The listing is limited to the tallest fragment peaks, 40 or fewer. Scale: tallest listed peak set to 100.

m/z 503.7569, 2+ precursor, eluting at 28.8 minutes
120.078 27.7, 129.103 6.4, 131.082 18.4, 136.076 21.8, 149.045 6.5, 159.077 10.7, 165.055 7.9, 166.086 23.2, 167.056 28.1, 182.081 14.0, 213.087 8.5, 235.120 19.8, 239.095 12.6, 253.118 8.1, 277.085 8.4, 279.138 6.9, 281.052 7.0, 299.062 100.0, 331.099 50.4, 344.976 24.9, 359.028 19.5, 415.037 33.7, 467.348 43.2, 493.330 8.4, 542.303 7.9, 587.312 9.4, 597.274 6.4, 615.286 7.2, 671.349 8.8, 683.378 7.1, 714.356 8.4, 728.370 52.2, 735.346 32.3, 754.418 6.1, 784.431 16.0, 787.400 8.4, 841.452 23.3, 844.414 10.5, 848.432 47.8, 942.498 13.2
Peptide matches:
1. SALNRADLM[Oxidation]	0.99
Mods: oxidation on M9; Molecular formula: C40H71N13O15S; Mass error: +7.9 ppm; Backbone bonds with an ion: 5 of 8; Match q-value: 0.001; From protein: Quinone oxidoreductase PIG3 (TP53I3, Q53FA7); Location: 37-45; Protein's organism: Homo sapiens; Stretches of unproven order: S1-A2, N4-R5, A6-D7
Ion assignments:
m/z 279.14: y_2
m/z 735.35: y_6
m/z 848.43: y_7
m/z 159.08: b_2
m/z 542.30: b_5
m/z 728.37: b_7
m/z 841.45: b_8
m/z 671.35: y_6-CH4SO
m/z 784.43: y_7-CH4SO
m/z 131.08: a_2

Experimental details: Taxonomy: Homo sapiens. Sample conditions: strain: C1R.B*35:01; material: B-lymphoblastoid cells; genotype: transfected with HLA-B*35:01; treatment: uninfected; extract: HLA class I peptides immunopurified with W6/32 antibody; fraction: pool 6. Peptides analyzed as is, no protease digest. Spectra were acquired on Q Exactive.